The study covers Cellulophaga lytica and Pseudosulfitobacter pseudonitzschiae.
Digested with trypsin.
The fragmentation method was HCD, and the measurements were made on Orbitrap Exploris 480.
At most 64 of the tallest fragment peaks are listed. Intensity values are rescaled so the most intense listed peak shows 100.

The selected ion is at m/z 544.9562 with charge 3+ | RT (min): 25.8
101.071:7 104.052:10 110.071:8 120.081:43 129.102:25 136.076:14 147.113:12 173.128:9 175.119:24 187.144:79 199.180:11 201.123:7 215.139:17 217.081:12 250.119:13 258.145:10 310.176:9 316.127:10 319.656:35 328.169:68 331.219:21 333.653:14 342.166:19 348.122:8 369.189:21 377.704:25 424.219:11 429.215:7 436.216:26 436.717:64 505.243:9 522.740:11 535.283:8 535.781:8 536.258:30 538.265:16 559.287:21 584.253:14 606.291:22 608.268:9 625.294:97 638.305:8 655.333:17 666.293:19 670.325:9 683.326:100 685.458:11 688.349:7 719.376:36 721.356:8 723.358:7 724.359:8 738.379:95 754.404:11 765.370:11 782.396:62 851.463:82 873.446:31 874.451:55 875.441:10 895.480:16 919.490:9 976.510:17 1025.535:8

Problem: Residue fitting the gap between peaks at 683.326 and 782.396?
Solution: The separation is 99.070, consistent with valine (V) at residue mass 99.068.

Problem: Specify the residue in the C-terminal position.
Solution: Lysine (K).

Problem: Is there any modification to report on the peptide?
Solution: The answer is no.

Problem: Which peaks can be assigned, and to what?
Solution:
y1 +K 147.113
y2 +Y 310.176
y3 +N 424.219
y4 +N 538.265
y5 +S 625.294
y6 +L 738.379
y7 +I 851.463
b5 536.258
b6 +F 683.326
b6²⁺ 342.166
b7 +V 782.396
b8 +I 895.480
y5-NH3 608.268
y6-NH3 721.356
b6-NH3²⁺ 333.653
b7-NH3 765.370
a2 129.102
a6 655.333
a7 754.404
int. LS-CO 173.128
int. LS 201.123
int. SNN 316.127
imm. Q 101.071
imm. H 110.071
imm. F 120.081
imm. Y 136.076

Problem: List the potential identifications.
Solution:
  VGHQNFVILSNNYK, probability 99%

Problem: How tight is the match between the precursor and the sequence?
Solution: Calculated m/z: 544.9546; error: +2.9 ppm.

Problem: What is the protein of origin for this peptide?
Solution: TPR domain protein (Celly_1384, F0RHU7, Cellulophaga lytica), residues 816 to 829.

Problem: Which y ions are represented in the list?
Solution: y1, y2, y3, y4, y5, y6 and y7.

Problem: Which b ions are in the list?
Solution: b5, b6, b7 and b8.